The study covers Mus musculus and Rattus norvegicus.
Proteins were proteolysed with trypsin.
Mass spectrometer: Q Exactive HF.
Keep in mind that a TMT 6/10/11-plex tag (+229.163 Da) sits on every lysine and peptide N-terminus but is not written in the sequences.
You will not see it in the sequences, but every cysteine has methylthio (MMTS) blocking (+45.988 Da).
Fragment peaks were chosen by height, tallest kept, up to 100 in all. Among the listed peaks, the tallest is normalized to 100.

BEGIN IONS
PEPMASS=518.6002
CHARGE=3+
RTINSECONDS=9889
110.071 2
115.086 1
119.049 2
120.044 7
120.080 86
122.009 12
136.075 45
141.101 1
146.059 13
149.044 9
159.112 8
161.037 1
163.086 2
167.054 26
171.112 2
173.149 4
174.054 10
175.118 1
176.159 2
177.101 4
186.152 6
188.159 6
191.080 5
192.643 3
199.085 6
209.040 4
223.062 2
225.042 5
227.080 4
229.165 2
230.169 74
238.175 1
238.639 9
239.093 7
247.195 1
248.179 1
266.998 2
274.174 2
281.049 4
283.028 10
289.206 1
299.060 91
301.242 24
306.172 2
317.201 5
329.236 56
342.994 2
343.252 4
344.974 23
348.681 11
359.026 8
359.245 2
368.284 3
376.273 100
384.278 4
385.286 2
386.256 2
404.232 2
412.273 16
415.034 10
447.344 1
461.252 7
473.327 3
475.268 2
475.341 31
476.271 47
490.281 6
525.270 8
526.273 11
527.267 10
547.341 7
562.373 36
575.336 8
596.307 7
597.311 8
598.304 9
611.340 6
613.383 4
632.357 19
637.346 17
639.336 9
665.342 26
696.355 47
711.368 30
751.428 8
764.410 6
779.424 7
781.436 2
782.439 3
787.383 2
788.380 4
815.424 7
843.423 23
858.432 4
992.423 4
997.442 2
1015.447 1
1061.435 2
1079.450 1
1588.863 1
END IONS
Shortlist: {"VM[+15.9949]YGFCSVK": "very high"}
Precursor mass error: -4.5 ppm; Explained intensity: 57%; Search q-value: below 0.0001
Peak assignments: immonium F at 120.08, immonium Y at 136.08, intact tag at 230.17, y2++ at 238.18, a1 at 301.24, b1 at 329.24, y1-NH3 at 359.25, y1 at 376.27, b2-CH4SO at 412.27, y2 at 475.34, b2 at 476.27, y3 at 562.37, b3-CH4SO at 575.34, a3 at 611.34, b4-CH4SO at 632.36, b3 at 639.34, b4 at 696.36, y4 at 711.37, b5-CH4SO at 779.42, a5 at 815.42, b5 at 843.42, y5 at 858.43, b6 at 992.42, b7-CH4SO at 1015.45, b7-H2O at 1061.44, b7 at 1079.45